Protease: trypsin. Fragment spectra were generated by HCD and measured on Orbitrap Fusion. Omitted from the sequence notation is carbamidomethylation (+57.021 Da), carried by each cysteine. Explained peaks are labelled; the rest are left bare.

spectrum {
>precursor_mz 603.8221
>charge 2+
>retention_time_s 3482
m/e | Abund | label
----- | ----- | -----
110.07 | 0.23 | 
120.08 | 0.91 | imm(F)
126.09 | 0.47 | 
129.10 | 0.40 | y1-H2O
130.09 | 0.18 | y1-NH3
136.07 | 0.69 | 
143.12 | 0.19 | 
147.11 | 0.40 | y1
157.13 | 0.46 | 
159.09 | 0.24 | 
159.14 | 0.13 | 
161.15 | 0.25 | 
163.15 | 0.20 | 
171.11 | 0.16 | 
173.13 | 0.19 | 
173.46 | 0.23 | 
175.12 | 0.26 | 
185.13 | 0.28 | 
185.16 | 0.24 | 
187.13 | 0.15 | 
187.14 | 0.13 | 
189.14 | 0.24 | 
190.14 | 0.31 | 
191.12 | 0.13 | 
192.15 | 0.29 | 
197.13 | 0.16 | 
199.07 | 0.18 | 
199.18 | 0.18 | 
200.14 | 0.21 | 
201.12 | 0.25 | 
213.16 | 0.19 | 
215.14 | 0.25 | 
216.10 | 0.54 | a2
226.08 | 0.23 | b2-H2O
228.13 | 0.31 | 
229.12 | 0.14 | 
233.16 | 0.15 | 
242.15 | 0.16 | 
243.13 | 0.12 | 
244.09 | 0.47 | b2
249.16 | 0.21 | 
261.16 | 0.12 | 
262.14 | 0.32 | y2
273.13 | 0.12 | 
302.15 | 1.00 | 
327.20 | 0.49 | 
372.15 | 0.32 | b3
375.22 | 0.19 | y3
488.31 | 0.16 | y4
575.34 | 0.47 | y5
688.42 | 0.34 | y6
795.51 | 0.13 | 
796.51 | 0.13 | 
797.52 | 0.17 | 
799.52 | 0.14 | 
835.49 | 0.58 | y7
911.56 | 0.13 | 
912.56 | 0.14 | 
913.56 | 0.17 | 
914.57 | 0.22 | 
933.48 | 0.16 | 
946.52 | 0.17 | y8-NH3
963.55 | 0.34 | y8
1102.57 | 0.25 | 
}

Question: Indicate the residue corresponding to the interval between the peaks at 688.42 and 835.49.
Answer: It works out to 147.07, which fits phenylalanine (F) (residue mass 147.07).

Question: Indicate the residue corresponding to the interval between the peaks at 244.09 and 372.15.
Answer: A residue mass of 128.06, that of glutamine (Q), matches the observed gap of 128.06.

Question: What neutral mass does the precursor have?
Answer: It is 1205.630 Da, since (m/z − 1.00728) × 2 gives that value.

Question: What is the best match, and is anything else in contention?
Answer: NEQFLSLLDK [99%]

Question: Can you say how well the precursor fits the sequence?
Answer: The calculated m/z is 603.8219, so the error is +0.4 ppm.